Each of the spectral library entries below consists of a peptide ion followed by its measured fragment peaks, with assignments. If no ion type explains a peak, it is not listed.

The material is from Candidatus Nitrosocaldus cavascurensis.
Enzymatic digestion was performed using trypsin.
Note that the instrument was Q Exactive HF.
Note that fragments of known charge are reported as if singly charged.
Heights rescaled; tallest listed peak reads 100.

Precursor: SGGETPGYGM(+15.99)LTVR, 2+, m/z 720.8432
[
102.055	2 [imm. E];
136.076	7 [imm. Y];
145.060	3 [b2];
155.081	2 [internal PG];
159.076	1 [internal GE-CO];
175.119	9 [y1];
187.071	7 [internal GE];
202.082	7 [b3];
213.087	3 [internal ET-H2O];
231.097	3 [internal ET];
244.092	4 [internal GGE];
270.108	6 [internal GET-H2O];
288.118	7 [internal GET];
303.130	4 [a4];
313.114	3 [b4-H2O];
331.124	7 [b4];
345.140	2 [internal GGET];
375.235	2 [y3];
404.177	1 [a5];
414.161	8 [b5-H2O];
432.172	7 [b5];
488.319	2 [y4];
511.214	2 [b6-H2O];
628.378	6 [y6-CH4SO];
692.376	9 [y6];
791.443	3 [y7-CH4SO];
848.462	6 [y8-CH4SO];
855.436	5 [y7];
912.461	10 [y8];
945.515	59 [y9-CH4SO];
1009.512	100 [y9];
1046.561	4 [y10-CH4SO];
1110.558	13 [y10]
]
How sure: 99%

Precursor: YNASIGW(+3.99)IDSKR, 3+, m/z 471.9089
[
136.076	100 [imm. Y];
158.092	7 [y1-NH3];
159.076	3 [internal AS];
171.113	2 [internal IG];
173.128	14 [internal SI-CO];
175.119	15 [y1];
186.087	6 [internal NA];
195.627	2 [y3(2+)];
201.124	5 [internal SI];
248.103	6 [internal GW(+3.99)];
250.118	4 [a2];
255.109	10 [internal NAS-H2O];
261.087	9 [b2-NH3];
273.119	3 [internal NAS];
278.113	19 [b2];
303.214	2 [y2];
309.681	2 [y5(2+)];
349.151	5 [b3];
361.187	2 [internal IGW(+3.99)];
390.245	20 [y3];
396.206	4 [y6-NH3(2+)];
418.174	3 [b4-H2O];
419.155	2 [b4-NH3];
487.263	3 [y4-H2O];
505.272	38 [y4];
618.357	36 [y5];
625.830	3 [y11(2+)];
791.404	3 [y6-NH3];
808.431	11 [y6];
865.452	84 [y7];
978.536	21 [y8];
1065.569	16 [y9];
1136.605	7 [y10]
]
How sure: 90%